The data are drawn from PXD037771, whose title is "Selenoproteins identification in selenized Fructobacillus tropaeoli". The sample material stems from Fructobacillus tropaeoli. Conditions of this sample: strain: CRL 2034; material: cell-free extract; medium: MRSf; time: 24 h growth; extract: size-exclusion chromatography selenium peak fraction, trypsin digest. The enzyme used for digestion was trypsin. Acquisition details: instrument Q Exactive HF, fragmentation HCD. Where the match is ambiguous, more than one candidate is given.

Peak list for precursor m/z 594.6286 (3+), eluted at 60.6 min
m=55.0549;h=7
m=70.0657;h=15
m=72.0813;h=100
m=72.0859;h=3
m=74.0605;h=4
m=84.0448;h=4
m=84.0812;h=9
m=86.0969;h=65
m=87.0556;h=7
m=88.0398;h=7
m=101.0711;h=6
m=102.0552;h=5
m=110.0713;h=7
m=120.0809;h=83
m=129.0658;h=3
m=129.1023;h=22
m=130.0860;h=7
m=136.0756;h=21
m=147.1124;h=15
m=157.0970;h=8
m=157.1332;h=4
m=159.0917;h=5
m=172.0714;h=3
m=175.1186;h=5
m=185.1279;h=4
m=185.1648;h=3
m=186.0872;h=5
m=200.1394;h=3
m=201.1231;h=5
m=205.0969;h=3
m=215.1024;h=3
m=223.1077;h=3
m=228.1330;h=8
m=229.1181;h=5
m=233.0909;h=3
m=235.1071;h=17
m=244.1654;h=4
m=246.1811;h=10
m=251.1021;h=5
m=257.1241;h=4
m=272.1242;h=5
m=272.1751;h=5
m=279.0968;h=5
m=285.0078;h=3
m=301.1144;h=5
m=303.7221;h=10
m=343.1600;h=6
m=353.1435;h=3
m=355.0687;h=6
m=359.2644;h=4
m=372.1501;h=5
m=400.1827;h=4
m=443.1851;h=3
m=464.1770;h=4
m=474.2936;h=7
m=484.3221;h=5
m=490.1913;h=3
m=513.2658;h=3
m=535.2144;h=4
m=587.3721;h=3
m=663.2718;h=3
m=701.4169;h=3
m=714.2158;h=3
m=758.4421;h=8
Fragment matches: y1 at 147.1124, y1++ at 74.0605, y2 at 246.1811, y3 at 359.2644, y4 at 474.2936, y5 at 587.3721, y6 at 701.4169, y7 at 758.4421, b2 at 279.0968, b4 at 464.1770, b5 at 535.2144, b7 at 663.2718, y1-H2O at 129.1023, y1-NH3 at 130.0860, a2 at 251.1021, AG internal at 129.0658, GV internal at 157.0970, GN internal at 172.0714, GQ internal at 186.0872, NI-CO internal at 200.1394, ID-CO internal at 201.1231, FG internal at 205.0969, VD internal at 215.1024, NI internal at 228.1330, ID internal at 229.1181, GQA internal at 257.1241, GVD internal at 272.1242, DGQ internal at 301.1144, NID internal at 343.1600, DGQA internal at 372.1501, GNID internal at 400.1827, V immonium at 72.0813, Q-NH3 immonium at 84.0448, K-NH3 immonium at 84.0812, L/I immonium at 86.0969, N immonium at 87.0556, D immonium at 88.0398, Q immonium at 101.0711, F immonium at 120.0809, Y immonium at 136.0756
Leading candidate: YDGQAAGVDFGNIDIVK - high
PTMs: none
Calculated mass: 1780.8632 Da
Explained intensity: 79%
From protein: Acetolactate synthase (FTRO_0010520, A0A3F3HB40)
Location: 488-504